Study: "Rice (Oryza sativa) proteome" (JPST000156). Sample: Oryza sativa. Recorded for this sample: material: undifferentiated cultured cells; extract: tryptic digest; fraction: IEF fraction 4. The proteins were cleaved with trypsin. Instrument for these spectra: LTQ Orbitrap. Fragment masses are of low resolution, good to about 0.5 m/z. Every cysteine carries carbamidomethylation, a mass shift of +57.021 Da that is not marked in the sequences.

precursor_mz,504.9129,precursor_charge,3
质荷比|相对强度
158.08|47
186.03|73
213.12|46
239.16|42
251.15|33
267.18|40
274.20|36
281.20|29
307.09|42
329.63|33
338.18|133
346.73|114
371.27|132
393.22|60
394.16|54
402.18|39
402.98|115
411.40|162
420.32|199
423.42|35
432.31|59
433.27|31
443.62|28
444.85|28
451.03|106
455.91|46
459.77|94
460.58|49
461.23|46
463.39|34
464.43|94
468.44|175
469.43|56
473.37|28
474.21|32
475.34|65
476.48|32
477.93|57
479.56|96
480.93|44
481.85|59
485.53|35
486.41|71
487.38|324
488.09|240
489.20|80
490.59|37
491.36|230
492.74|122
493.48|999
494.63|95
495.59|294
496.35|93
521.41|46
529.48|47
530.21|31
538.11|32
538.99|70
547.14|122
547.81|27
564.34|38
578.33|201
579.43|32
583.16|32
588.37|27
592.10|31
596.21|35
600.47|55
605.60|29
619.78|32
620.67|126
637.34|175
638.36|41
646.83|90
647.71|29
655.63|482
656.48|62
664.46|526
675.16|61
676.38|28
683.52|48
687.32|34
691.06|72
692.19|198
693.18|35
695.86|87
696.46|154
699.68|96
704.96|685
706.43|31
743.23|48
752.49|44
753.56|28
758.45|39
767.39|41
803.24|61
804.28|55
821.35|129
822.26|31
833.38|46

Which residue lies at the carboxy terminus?
Lysine (K)

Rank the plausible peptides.
NAQHLQENSALCK
Certainty: confident

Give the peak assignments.
186.03 is b2+ | 307.09 is y2+ | 346.73 is y6++ or b6++ | 411.40 is y7++ or b7++ | 420.32 is y3+ | 451.03 is b4+ | 468.44 is b8++ | 491.36 is y4+ | 547.14 is b10++ or b5-NH3+ | 564.34 is b5+ | 578.33 is y5+ | 579.43 is y5+ isotope | 664.46 is y11++ | 692.19 is y6+ or b6+ | 699.68 is y12++ | 821.35 is y7+ or b7+

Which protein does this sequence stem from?
Protein Abitram (OsJ_05157, B9F258), residues 117 to 129 (not unique: other genes encoding it, 1).

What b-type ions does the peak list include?
b2, b4, b5 and b8.